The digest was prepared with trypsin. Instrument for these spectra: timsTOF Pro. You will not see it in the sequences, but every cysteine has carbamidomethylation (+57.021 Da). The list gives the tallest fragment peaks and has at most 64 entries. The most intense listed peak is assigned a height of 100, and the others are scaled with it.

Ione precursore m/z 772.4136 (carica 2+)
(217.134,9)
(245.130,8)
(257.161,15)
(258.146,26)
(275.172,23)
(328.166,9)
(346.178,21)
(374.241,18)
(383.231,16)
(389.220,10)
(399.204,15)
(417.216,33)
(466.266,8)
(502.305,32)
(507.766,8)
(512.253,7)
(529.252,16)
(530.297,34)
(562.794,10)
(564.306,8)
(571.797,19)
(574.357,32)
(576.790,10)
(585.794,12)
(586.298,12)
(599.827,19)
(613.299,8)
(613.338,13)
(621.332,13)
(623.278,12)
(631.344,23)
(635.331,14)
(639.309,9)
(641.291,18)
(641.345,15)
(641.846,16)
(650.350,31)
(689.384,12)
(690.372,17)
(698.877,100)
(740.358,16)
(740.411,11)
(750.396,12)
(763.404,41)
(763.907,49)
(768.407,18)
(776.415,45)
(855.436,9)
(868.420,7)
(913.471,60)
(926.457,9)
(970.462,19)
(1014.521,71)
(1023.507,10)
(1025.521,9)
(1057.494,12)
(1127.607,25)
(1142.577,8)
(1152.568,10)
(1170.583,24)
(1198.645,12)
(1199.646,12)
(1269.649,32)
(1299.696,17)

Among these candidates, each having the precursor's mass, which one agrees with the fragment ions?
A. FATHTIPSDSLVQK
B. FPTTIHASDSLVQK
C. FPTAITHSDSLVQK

C, that is, FPTAITHSDSLVQK.

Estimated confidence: almost certain
Identified fragments:
mz,ion
275.172,y2
374.241,y3
574.357,y5
689.384,y6
776.415,y7
913.471,y8
1014.521,y9
507.766,y9²⁺
1127.607,y10
564.306,y10²⁺
1198.645,y11
599.827,y11²⁺
1299.696,y12
650.350,y12²⁺
698.877,y13²⁺
245.130,b2
346.178,b3
417.216,b4
530.297,b5
631.344,b6
768.407,b7
855.436,b8
970.462,b9
1057.494,b10
529.252,b10²⁺
1170.583,b11
585.794,b11²⁺
1269.649,b12
635.331,b12²⁺
257.161,y2-H2O
258.146,y2-NH3
641.345,y12-H2O²⁺
328.166,b3-H2O
399.204,b4-H2O
613.338,b6-H2O
750.396,b7-H2O
1152.568,b11-H2O
576.790,b11-H2O²⁺
217.134,a2
389.220,a4
502.305,a5
740.411,a7
763.404,precursor-H2O²⁺
383.231,PTAI internal
621.332,PTAITH internal
586.298,b11²⁺+i
641.846,y12-H2O²⁺+i
763.907,precursor-H2O²⁺+i
1199.646,y11+i